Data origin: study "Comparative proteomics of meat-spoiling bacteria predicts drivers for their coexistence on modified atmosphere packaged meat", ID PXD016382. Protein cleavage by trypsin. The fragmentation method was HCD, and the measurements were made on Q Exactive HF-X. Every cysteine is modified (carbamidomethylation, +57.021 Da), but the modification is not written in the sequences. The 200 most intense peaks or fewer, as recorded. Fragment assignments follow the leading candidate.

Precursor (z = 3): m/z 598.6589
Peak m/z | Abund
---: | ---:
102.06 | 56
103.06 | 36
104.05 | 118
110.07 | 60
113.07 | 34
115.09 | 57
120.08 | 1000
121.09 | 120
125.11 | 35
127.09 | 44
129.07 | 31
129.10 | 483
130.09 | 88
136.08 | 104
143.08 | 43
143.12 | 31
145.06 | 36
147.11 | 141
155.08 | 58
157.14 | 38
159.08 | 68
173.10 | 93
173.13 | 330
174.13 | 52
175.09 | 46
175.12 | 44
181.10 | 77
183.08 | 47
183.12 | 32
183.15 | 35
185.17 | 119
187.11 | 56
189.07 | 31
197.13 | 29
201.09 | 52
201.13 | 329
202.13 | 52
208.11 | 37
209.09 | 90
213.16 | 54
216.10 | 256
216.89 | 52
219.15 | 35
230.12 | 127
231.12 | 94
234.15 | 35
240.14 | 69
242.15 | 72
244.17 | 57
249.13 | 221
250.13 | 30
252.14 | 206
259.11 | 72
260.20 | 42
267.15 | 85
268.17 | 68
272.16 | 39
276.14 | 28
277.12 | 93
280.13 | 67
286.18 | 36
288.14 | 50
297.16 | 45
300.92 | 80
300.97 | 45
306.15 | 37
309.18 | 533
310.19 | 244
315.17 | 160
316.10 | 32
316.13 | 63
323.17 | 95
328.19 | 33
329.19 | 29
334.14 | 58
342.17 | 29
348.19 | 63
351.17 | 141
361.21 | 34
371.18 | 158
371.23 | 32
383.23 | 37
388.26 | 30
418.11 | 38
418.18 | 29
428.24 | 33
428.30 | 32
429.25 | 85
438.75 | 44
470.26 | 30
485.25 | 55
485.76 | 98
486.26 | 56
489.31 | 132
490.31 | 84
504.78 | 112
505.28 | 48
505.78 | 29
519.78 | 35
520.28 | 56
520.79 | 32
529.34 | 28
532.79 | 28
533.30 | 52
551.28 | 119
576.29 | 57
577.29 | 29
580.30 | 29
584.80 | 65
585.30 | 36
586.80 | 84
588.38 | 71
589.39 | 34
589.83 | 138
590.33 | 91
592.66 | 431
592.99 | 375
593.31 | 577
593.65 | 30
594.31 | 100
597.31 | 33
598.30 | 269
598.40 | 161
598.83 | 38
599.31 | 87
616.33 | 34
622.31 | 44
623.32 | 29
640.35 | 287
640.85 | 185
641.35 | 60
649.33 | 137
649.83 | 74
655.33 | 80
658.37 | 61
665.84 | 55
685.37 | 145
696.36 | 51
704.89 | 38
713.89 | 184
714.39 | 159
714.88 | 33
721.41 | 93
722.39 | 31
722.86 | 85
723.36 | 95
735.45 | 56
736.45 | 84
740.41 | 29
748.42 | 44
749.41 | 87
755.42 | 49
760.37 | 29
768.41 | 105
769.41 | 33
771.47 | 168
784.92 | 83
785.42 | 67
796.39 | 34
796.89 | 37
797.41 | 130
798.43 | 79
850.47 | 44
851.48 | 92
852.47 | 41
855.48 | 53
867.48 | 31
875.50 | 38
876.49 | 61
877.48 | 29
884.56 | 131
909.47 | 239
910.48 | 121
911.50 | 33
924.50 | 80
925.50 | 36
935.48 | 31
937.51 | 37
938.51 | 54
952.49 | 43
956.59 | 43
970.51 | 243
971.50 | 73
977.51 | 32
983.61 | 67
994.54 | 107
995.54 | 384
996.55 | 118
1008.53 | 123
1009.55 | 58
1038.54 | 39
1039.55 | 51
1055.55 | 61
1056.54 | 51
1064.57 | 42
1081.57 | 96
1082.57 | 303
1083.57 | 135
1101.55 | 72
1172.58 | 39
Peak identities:
104.05,immonium M
120.08,immonium F
121.09,immonium F isotope
136.08,immonium Y
175.12,y(1)
208.11,b(2)-H2O
209.09,b(2)-NH3
240.14,int PAA
272.16,int TGI
280.13,b(3)-NH3
288.14,int FTG-H2O
297.16,b(3)
306.15,int FTG
351.17,b(4)-NH3
361.21,y(6)^2+
504.78,y(9)^2+
505.28,y(9)^2+ isotope
505.78,y(9)^2+ 2nd isotope
576.29,y(5)-NH3
577.29,y(5)-NH3 isotope
589.83,y(11)^2+
590.33,y(11)^2+ isotope
592.66,p-H2O^3+
592.99,p-H2O^3+ isotope
593.31,y(5)
594.31,y(5) isotope
640.35,y(12)^2+
640.85,y(12)^2+ isotope
641.35,b(13)-NH3^2+
655.33,b(7)-H2O
704.89,y(13)-H2O^2+
713.89,y(13)^2+
714.39,y(13)^2+ isotope
714.88,y(13)^2+ 2nd isotope
721.41,y(6)
740.41,y(14)-H2O^2+
749.41,y(14)^2+
768.41,b(8)-H2O
784.92,y(15)^2+
785.42,y(15)^2+ isotope
867.48,b(9)-H2O
909.47,y(8)
910.48,y(8) isotope
924.50,b(10)-H2O
925.50,b(10)-H2O isotope
1008.53,y(9)
1055.55,b(11)-H2O
Top candidate: QPAAFTGIVGMKPTYGR
Confidence: 99%
Modified residues: none; Elemental formula: C81H128N22O22S; Calculated mass: 1792.9294 Da; Precursor mass error: +14.2 ppm; Intensity explained: 33%; Cleavages seen: 10 of 16; Measured neutral mass: 1792.955 Da; Order not fixed by the main ion series: Q1-P2, G7-I8, G10-M11, P13-G16
Looks chimeric with: LSGSDFVTQLK [z=2] - y(1) 147.11, b(2) 201.13, y(2) 260.20, y(3) 388.26, y(4) 489.31, y(5) 588.38, y(6) 735.45, y(8) 937.51, y(9) 994.54, y(10) 1081.57